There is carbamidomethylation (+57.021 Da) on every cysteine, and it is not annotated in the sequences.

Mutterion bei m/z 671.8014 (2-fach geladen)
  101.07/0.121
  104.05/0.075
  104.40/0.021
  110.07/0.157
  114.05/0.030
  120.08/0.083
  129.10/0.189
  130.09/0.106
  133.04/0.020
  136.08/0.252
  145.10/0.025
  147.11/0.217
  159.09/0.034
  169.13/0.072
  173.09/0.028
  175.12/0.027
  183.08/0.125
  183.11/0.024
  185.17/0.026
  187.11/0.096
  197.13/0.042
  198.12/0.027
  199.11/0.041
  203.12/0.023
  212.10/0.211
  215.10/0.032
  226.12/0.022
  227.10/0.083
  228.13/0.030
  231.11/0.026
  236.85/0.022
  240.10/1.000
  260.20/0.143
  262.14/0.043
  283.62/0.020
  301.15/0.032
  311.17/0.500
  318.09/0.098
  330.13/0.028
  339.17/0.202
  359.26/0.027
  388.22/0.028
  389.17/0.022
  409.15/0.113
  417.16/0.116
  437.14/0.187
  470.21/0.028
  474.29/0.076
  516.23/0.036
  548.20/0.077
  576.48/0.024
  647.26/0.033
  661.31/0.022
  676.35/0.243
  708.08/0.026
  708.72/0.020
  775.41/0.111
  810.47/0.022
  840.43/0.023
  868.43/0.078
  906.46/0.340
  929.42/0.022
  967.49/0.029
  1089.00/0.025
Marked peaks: b3-H3PO4 (240.10), y8 (906.46), y6 (676.35), y1 (147.11), b4-H3PO4 (339.17), y1-H2O (129.10), b4 (437.14), y2 (260.20), b2-H3PO4 (183.08), internal VSDD (417.16), a4 (409.15), y7 (775.41), y1-NH3 (130.09), internal SDD (318.09), internal VS (187.11), y4 (474.29), imm. M (104.05), internal DV (215.10), b1 (114.05), internal DDV (330.13), b5-H3PO4 (470.21), y7^2+ (388.22), y3 (359.26), internal VM (231.11), internal VM-CO (203.12)
Leading candidate: (+42.01)-AS(+79.97)GVMVSDDVIK
Probability: 0.99
Molecular formula: C53H92N13O23PS
Precursor error: -0.4 ppm
Matched intensity: 60%
Backbone bonds with an ion: 8 of 11
Neutral mass: 1341.588 Da

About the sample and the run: The material is from Xenopus tropicalis. Sample conditions: material: embryos; time: stage 24; genotype: emc1 knockdown (morpholino); treatment: emc1 morpholino. Instrument used: Q Exactive.